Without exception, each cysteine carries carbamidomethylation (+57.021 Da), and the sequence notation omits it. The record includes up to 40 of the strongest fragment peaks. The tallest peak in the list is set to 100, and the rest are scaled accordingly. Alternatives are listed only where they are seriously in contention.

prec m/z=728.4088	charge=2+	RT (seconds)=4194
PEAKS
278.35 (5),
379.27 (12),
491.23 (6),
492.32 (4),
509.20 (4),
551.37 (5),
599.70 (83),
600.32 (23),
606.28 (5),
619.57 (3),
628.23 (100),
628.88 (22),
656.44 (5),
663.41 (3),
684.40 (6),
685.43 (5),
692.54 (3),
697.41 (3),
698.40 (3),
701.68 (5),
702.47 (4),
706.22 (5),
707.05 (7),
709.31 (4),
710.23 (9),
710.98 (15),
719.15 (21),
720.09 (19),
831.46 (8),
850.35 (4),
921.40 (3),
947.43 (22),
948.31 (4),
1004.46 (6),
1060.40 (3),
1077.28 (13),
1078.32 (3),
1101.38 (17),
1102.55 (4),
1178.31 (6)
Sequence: SLGPPGPPFNITPR(+6)
Probability: 99%
PTMs: a heavy SILAC label on R14; Theoretical neutral mass: 1454.7977 Da; Precursor mass error: +3.7 ppm; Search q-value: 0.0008; Protein's organism: Mus musculus; Residues the ladder does not order: S1-L2, P7-I11, T12-R14
Matched peaks: 628.23 -> y12 2+, 599.70 -> y11 2+, 947.43 -> y8, 719.15 -> precursor-H2O 2+, 1101.38 -> y10, 1077.28 -> b11, 379.27 -> y3, 1004.46 -> y9, 491.23 -> b6-H2O, 551.37 -> y10 2+, 948.31 -> y8 isotope, 509.20 -> b6, 1102.55 -> y10 isotope, 1078.32 -> b11 isotope, 1060.40 -> b11-NH3

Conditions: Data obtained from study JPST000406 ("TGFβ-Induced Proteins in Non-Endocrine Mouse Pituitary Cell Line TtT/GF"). This sample is of Mus musculus origin. Conditions of this sample: strain: TtT/GF; material: cultured cells; silac mix: vehicle (light) and SB431542 TGFβ receptor I inhibitor (heavy); fraction: fraction 21. Proteins were proteolysed with trypsin. Recorded on LTQ Orbitrap. Low-resolution MS/MS; allow 0.5 m/z on fragment masses.